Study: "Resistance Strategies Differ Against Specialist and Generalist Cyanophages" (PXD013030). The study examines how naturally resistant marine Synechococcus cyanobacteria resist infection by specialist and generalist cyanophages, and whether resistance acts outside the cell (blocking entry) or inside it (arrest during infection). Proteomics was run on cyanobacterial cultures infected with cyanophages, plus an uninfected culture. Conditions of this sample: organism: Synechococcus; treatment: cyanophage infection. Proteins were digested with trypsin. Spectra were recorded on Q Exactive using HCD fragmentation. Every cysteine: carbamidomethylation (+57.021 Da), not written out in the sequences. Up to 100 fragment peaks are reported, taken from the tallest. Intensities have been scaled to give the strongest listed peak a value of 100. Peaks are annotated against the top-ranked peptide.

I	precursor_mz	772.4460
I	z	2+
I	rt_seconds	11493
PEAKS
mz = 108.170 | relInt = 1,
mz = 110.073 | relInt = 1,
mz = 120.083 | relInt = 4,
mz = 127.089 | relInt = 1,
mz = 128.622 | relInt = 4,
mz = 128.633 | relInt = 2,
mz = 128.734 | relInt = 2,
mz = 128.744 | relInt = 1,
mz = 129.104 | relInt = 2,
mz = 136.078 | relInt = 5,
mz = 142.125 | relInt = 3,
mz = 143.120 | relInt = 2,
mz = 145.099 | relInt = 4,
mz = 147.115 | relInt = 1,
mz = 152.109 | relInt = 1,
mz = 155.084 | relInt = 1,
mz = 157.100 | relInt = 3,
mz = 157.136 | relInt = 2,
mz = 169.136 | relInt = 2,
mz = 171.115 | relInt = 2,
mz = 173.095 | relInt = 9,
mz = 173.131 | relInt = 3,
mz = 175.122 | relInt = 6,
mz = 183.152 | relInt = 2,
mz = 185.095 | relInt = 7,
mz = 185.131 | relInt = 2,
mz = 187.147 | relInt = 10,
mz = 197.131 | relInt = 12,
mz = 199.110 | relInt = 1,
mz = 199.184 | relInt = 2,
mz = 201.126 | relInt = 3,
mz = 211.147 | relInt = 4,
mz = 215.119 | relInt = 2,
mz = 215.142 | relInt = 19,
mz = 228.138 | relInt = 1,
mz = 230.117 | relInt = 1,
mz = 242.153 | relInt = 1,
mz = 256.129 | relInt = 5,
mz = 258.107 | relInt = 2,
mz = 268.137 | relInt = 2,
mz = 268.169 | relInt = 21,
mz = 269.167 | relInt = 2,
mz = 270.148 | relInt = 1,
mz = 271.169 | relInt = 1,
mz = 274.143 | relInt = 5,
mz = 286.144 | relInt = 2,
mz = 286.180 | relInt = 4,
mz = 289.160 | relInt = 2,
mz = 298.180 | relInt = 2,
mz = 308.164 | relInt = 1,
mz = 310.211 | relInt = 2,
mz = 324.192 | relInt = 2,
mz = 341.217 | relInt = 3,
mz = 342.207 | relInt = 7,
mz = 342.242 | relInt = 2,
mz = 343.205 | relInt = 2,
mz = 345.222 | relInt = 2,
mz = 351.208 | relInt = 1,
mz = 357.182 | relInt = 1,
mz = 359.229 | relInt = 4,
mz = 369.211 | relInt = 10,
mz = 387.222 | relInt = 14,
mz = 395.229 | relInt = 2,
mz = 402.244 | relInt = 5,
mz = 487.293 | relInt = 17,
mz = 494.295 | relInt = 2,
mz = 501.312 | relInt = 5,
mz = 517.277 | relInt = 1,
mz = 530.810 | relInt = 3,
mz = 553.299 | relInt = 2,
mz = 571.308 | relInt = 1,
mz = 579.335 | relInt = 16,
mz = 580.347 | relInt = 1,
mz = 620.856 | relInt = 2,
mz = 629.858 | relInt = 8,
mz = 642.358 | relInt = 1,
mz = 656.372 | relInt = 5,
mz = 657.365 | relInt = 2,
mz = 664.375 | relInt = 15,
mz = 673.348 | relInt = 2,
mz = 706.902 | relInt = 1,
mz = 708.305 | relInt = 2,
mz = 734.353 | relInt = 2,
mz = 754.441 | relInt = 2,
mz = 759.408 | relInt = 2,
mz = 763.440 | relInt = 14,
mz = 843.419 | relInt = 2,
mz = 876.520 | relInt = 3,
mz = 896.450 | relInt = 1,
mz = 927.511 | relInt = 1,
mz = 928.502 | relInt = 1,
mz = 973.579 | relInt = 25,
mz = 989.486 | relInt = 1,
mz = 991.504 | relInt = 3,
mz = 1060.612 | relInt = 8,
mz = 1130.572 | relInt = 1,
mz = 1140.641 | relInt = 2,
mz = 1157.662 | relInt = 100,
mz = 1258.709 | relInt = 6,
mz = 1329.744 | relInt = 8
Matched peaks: 289.160 y2, 402.244 y3, 501.312 y4, 664.375 y5, 763.440 y6, 876.520 y7, 973.579 y8, 487.293 y8++, 1060.612 y9, 530.810 y9++, 1157.662 y10, 579.335 y10++, 1258.709 y11, 629.858 y11++, 1329.744 y12, 387.222 b4, 571.308 b6, 1140.641 y10-NH3, 620.856 y11-H2O++, 656.372 y12-H2O++, 706.902 y13-H2O++, 369.211 b4-H2O, 553.299 b6-H2O, 359.229 a4, 310.211 internal PLV, 395.229 internal PSPL, 494.295 internal PSPLV
Candidates, best first:
1) LTATPSPLVYVINR [firm, 99%]
Chemical formula: C71H118N18O20
Calculated monoisotopic mass: 1542.8770 Da
Mass error: +0.3 ppm
Intensity explained: 56%
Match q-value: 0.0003